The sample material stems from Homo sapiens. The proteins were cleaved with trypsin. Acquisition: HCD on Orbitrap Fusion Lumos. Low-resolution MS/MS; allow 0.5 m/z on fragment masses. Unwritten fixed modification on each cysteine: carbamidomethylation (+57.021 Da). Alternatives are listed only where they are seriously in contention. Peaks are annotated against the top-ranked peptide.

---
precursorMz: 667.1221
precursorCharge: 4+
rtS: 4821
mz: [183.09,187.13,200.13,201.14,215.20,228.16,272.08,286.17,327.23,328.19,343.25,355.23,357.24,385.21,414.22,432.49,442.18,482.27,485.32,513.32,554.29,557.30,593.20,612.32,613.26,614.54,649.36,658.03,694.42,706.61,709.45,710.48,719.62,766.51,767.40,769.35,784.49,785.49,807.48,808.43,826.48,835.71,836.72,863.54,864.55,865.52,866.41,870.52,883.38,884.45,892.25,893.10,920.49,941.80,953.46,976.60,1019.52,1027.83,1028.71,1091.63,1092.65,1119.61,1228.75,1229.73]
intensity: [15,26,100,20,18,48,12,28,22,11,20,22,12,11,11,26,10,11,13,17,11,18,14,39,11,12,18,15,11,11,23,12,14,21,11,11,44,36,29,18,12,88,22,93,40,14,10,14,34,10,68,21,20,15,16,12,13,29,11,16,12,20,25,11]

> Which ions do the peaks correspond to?
357.24 is y3 | 414.22 is y4 | 709.45 is y7 | 355.23 is y7²⁺ | 766.51 is y8 | 863.54 is y9 | 432.49 is y9²⁺ | 976.60 is y10 | 1091.63 is y11 | 1228.75 is y12 | 835.71 is y16²⁺ | 892.25 is y17²⁺ | 228.16 is b2 | 327.23 is b3 | 513.32 is b5 | 784.49 is b8 | 883.38 is b9 | 200.13 is a2 | 485.32 is a5 | 612.32 is b6 or y6 | 719.62 is b14²⁺ or y14-H2O²⁺ | 941.80 is y18²⁺ or b18-H2O²⁺ | 1027.83 is y20²⁺ or b20²⁺ | 710.48 is y7+i | 864.55 is y9+i | 884.45 is b9+i | 1092.65 is y11+i | 1229.73 is y12+i

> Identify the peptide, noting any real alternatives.
NIVGEVGDVITIQVHDIPGPPTGPIK
Match probability: 99%